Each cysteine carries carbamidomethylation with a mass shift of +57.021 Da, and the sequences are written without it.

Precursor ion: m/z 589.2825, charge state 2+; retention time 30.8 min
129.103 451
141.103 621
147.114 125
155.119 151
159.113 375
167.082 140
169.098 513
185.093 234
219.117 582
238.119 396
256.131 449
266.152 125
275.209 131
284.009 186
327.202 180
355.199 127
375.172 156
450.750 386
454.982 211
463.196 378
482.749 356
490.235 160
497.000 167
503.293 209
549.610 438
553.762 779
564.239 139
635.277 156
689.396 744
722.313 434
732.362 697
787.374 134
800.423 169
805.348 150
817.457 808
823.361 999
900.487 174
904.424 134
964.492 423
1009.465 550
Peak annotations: {"y4": 463.196, "y5 +T": 564.239, "y6 +A": 635.277, "y7 +S": 722.313, "y8 +T": 823.361, "y10 +SV": 1009.465, "y11++ +P": 553.762, "b2 +AP": 169.098, "b3 +S": 256.131, "b4 +V": 355.199, "y8-H2O": 805.348, "y9-H2O": 904.424, "b3-H2O": 238.119, "a2": 141.103, "a4": 327.202, "internal PS-H2O": 167.082, "internal PS": 185.093}
Call: APSVTSATHSGY
Est. probability: 0.99
Elemental formula: C50H76N14O19 | Bond coverage: 8 of 11 | Source protein: Claudin-14 (CLDN14, O95500) | Protein positions: 222-233 | Protein's organism: Homo sapiens

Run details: This one is from Homo sapiens. Dissociation method: HCD.